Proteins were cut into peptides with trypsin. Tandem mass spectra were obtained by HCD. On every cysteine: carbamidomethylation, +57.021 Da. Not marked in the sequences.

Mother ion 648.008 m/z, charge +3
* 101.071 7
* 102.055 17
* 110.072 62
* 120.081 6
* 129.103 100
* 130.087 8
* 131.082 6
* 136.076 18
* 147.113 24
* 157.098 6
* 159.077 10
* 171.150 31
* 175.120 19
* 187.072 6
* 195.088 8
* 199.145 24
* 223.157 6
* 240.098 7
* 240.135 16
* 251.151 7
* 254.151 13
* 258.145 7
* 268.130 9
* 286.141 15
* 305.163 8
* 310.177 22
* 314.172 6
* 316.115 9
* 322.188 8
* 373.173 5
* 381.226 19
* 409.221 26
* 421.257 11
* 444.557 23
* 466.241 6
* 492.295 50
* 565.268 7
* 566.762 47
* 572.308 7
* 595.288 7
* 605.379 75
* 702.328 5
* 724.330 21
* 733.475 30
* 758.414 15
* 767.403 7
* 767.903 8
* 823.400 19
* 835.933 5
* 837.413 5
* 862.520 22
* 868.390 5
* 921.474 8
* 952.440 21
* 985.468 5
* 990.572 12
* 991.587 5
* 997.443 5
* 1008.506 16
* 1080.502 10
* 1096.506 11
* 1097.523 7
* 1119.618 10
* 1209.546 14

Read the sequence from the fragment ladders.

The precursor at m/z 648.008, charge 3+, has a neutral mass of 1941.002 Da.

Reading from the C-terminal end, the y series starts at water plus a proton (19.018):
y1 175.120: +156.102 = R
y2 322.188: +147.068 = F
y3 421.257: +99.069 = V
y4 492.295: +71.038 = A
y5 605.379: +113.084 = L/I
y6 733.475: +128.096 = K
y7 862.520: +129.045 = E
y8 990.572: +128.052 = Q
y9 1119.618: +129.046 = E
Intact peptide (MH+) less the final y ion: 822.39 = a gap that this step does not resolve

Take a proton (1.007) as the start and read the b series from the N-terminus:
b2 159.077: +158.070 = possibly A + S, or G + T (order not shown)
b4 409.221: +250.144 = possibly H + L/I (order not shown)
b5 466.241: +57.020 = G
b6 595.288: +129.047 = E
b7 724.330: +129.042 = E
b8 823.400: +99.070 = V
b9 952.440: +129.040 = E
b10 1080.502: +128.062 = Q
b11 1209.546: +129.044 = E

That gives <gap 158.070><gap 250.144>GEEVEQEKLAVFR; these steps do not settle the rest. Read L as L or I.

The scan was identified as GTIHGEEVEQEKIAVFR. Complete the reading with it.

158.070 Da is GT, whose residues add up to 158.069.
250.144 Da is IH, whose residues add up to 250.143.
Its calculated mass is 1940.996 Da, and the precursor gives 1941.002.

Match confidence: 0.99
Fragment ions: 175.120 is y1, 322.188 is y2, 421.257 is y3, 492.295 is y4, 605.379 is y5, 733.475 is y6, 862.520 is y7, 990.572 is y8, 1119.618 is y9, 767.403 is y13++, 835.933 is y14++, 159.077 is b2, 409.221 is b4, 466.241 is b5, 595.288 is b6, 724.330 is b7, 823.400 is b8, 952.440 is b9, 1080.502 is b10, 1209.546 is b11, 305.163 is y2-NH3, 254.151 is b3-H2O, 131.082 is a2, 381.226 is a4, 187.072 is internal GE, 195.088 is internal HG, 223.157 is internal IH-CO, 240.135 is internal EK-H2O, 251.151 is internal IH, 258.145 is internal EK, 316.115 is internal GEE, 101.071 is Q immonium, 102.055 is E immonium, 110.072 is H immonium, 120.081 is F immonium, 767.903 is y13++ 13C